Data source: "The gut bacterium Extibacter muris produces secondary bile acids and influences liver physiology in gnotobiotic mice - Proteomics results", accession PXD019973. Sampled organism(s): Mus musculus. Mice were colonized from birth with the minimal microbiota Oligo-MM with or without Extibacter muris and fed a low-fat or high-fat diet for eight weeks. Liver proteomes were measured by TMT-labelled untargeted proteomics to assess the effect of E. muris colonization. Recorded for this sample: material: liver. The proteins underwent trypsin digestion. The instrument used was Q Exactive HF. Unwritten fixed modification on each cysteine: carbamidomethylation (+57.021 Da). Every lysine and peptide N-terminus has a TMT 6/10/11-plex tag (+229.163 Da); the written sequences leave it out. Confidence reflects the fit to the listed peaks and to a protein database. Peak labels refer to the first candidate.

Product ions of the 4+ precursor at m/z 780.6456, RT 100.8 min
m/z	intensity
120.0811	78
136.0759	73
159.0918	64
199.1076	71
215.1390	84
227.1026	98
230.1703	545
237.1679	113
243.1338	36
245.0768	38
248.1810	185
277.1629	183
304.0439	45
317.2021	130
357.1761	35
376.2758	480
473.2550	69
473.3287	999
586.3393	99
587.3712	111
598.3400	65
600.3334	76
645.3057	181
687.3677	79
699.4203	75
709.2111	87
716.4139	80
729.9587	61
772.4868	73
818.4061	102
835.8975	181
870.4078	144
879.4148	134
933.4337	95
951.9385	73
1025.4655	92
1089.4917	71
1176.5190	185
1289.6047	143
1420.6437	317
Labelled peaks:
y2+: 473.3287
intact tag: 230.1703
y1+: 376.2758
b10+: 1420.6437
b8+: 1176.5190
b12++: 835.8975
b13-H2O++: 870.4078
b9+: 1289.6047
b13++: 879.4148
b1+: 317.2021
y2++: 237.1679
y3+: 587.3712
b5+: 818.4061
b6+: 933.4337
b15++: 1025.4655
int LE-CO: 215.1390
y4+: 716.4139
b4+: 687.3677
b3+: 600.3334
b14-H2O++: 951.9385
imm(Y): 136.0759
b17++: 1089.4917
imm(W): 159.0918
int DE: 245.0768
int LE: 243.1338
int ENL: 357.1761
Candidates, best first: {"SPWSMDENLMHISYEAGILENPK": 0.99}
Mods: only the fixed ones; Chemical formula: C133[13C]8H217N31[15N]2O42S2; Protein's organism: Mus musculus; Precursor neutral mass: 3118.553 Da